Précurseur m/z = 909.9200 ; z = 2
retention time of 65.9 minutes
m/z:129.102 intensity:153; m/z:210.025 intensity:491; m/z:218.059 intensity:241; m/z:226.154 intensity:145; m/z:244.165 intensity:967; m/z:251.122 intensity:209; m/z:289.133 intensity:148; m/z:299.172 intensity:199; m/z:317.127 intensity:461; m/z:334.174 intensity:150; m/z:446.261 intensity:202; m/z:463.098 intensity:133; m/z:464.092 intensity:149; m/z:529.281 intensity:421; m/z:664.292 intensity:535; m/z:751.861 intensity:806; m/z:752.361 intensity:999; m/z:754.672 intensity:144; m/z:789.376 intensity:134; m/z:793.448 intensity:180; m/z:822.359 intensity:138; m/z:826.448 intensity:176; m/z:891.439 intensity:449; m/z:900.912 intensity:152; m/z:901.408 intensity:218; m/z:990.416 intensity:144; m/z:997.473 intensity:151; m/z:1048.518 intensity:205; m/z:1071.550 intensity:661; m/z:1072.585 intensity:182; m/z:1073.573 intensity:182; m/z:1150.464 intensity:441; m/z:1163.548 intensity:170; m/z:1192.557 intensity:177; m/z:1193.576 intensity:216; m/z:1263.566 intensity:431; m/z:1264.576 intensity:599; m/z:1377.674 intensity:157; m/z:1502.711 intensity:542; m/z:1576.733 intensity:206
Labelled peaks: y1-H2O 129.102, b2 218.059, y2-H2O 226.154, y2 244.165, a3 289.133, b3 317.127, y5 529.281, y14++ 751.861, y14++ isotope 752.361, b8 822.359, prec-H2O++ 900.912, prec-NH3++ 901.408, y9 997.473, y14 1502.711
Best candidate: C[Carbamidomethyl]GVPDVGHFSSFPGMPK
Confidence: very likely
Competing matches: none
Mods: carbamidomethylation on C1; Calculated mass: 1817.8229 Da; Precursor mass error: +1.4 ppm; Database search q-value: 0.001; Source protein: Stromelysin-2 (MMP10, P09238); Residues: 91-107; Precursor neutral mass: 1817.825 Da; Order not fixed by the main ion series: C1-G2, P4-H8, F9-F12, P13-M15, P16-K17

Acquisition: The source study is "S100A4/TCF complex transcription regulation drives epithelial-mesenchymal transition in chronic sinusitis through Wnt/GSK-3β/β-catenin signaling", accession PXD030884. This sample is of Homo sapiens origin. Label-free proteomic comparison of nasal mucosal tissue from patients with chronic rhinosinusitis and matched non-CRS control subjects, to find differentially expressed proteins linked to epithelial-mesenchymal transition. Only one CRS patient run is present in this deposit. Tissue proteins digested in solution with trypsin after DTT reduction and iodoacetamide alkylation, C18 cleanup; EASY-nLC 1000 C18 nanoLC, 90 min gradient, Q Exactive Plus Orbitrap, data-dependent top-10 HCD, label-free MaxQuant quantification. Experimental condition: material: nasal mucosa tissue; clinical group: chronic rhinosinusitis. Proteolysis: trypsin. These are HCD spectra.